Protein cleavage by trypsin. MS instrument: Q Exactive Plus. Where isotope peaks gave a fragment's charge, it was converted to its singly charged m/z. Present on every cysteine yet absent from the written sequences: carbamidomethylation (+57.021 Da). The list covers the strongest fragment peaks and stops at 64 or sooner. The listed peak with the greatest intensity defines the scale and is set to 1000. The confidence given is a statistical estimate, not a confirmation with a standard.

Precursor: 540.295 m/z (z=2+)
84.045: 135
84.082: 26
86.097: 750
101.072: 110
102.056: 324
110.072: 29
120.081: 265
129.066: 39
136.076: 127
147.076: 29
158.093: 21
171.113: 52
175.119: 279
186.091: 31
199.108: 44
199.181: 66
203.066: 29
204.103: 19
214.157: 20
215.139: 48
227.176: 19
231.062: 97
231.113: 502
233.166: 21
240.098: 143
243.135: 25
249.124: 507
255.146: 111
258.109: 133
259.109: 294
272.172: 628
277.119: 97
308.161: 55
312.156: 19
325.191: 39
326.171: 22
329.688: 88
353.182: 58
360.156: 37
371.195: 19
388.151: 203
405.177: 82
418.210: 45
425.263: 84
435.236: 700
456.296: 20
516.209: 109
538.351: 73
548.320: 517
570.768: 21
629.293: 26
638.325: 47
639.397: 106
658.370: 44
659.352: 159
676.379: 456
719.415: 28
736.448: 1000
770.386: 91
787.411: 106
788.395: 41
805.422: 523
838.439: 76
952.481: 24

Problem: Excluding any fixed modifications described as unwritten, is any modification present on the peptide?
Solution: The answer is no.

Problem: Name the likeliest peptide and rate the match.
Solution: DDIPTIHIR (99%)

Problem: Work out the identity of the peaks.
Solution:
L/I immonium	86.097
H immonium	110.072
y1-NH3	158.093
y1	175.119
a2	203.066
b2	231.062
internal-DIP	326.171
y3	425.263
y4	538.351
y5	639.397
y6	736.448

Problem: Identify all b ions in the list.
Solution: b2.